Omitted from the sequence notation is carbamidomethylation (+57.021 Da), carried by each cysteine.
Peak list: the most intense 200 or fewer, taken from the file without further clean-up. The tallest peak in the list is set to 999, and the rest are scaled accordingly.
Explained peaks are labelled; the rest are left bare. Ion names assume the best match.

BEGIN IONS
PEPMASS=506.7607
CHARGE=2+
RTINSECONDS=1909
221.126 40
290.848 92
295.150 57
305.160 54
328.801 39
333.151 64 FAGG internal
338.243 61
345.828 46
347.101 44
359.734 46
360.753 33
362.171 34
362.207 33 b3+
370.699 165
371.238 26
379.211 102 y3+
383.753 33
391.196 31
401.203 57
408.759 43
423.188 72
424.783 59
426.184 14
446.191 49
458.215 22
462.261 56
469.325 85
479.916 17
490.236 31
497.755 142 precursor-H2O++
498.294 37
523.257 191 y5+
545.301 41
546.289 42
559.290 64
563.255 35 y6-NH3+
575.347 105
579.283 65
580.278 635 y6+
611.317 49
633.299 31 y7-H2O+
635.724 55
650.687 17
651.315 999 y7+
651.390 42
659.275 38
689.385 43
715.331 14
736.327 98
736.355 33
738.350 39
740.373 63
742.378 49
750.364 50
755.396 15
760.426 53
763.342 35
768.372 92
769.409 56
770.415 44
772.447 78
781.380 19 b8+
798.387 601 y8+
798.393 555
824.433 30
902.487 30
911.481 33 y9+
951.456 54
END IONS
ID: TLFAGGSFGR
P(correct): 99%
Modifications: none; Error: -6.8 ppm; Species: Caulobacter vibrioides; Measured neutral mass: 1011.507 Da; Order taken from the database: G6-S7, G9-R10

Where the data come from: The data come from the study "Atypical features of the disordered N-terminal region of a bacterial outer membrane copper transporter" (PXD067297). Sampled organism(s): Caulobacter vibrioides NA1000. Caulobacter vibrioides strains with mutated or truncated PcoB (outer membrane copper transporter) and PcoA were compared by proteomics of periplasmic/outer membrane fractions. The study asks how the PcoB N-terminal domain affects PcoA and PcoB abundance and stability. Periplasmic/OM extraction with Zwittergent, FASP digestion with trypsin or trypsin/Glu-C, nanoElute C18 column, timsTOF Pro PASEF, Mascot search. Sample details: strain: NA1000; medium: PYE. The proteins had been digested by trypsin. MS used: timsTOF Pro.